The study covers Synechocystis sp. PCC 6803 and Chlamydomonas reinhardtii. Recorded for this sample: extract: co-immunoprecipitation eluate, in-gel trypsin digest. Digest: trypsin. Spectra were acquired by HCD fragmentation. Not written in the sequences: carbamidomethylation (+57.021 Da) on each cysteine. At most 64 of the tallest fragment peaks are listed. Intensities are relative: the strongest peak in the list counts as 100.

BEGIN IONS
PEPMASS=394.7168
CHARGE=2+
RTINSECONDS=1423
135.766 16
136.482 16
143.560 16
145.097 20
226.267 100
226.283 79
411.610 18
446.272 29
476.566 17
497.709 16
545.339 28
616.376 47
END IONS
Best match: DGAVATVR
ID confidence: 90%
Mods: none
Monoisotopic mass: 787.4188 Da
Error: +0.3 ppm
Explained intensity: 26%
Precursor neutral mass: 787.419 Da
Peak assignments:
446.272	y4
545.339	y5
616.376	y6